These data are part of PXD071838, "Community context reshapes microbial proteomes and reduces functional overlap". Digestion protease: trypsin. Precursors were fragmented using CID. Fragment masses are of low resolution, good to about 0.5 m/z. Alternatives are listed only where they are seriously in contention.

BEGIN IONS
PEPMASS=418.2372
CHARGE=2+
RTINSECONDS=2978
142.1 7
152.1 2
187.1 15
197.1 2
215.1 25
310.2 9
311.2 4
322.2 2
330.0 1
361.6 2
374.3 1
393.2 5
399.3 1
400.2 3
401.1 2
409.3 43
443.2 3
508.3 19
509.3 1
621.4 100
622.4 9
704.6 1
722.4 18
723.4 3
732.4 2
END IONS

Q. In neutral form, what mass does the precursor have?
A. First m/z − 1.00728, then × 2: 834.460 Da.

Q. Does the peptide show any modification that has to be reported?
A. No reportable modification.

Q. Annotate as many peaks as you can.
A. 322.2 [y(2) +FR]; 393.2 [y(3) +A]; 508.3 [y(4) +D]; 621.4 [y(5) +L]; 722.4 [y(6) +T]; 361.6 [y(6)++]; 215.1 [b(2) +IT]; 443.2 [b(4) +LD]; 197.1 [b(2)-H2O]; 310.2 [b(3)-H2O]; 187.1 [a(2)]; 409.3 [prec-H2O++]; 509.3 [y(4) isotope]; 622.4 [y(5) isotope]; 723.4 [y(6) isotope]

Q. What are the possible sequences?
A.
1. ITLDAFR | 99%

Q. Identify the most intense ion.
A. That peak, m/z 621.4, is y(5): the last 5 residues (LDAFR), charge 1+.

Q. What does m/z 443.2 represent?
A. m/z 443.2 = b(4); the first 4 residues (ITLD), charge 1+.

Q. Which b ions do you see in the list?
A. b2 and b4.